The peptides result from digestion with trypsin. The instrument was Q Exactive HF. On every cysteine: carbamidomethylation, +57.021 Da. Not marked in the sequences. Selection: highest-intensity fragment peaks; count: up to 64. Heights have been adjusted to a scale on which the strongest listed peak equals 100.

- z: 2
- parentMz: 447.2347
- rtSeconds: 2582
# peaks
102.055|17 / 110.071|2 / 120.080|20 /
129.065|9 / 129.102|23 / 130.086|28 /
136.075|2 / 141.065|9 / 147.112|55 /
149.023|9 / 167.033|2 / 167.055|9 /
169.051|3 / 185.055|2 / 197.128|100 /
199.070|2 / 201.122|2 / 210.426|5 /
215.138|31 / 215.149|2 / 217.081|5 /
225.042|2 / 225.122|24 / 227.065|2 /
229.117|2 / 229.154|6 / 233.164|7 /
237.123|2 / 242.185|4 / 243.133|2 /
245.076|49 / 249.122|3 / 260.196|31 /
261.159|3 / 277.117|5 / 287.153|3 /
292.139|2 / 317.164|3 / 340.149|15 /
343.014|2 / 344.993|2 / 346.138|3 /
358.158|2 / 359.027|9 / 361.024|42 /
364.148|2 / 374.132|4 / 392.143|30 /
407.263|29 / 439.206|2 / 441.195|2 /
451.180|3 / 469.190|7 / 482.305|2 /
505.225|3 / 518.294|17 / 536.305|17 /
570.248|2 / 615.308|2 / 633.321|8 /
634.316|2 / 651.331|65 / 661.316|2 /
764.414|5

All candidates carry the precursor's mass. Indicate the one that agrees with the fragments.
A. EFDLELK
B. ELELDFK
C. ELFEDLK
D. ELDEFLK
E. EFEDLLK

The peptide is ELDEFLK (D).

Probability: 99%
Peak annotations: 147.112 = y1, 260.196 = y2, 407.263 = y3, 536.305 = y4, 651.331 = y5, 764.414 = y6, 243.133 = b2, 358.158 = b3, 129.102 = y1-H2O, 130.086 = y1-NH3, 242.185 = y2-H2O, 518.294 = y4-H2O, 633.321 = y5-H2O, 317.164 = y5-H2O++, 225.122 = b2-H2O, 340.149 = b3-H2O, 469.190 = b4-H2O, 102.055 = a1, 215.138 = a2, 201.122 = internal LD-CO, 217.081 = internal DE-CO, 227.065 = internal DE-H2O, 229.117 = internal LD, 233.164 = internal FL-CO, 245.076 = internal DE, 249.122 = internal EF-CO, 261.159 = internal FL, 277.117 = internal EF, 374.132 = internal DEF-H2O, 392.143 = internal DEF, 505.225 = internal LDEF, 120.080 = immonium F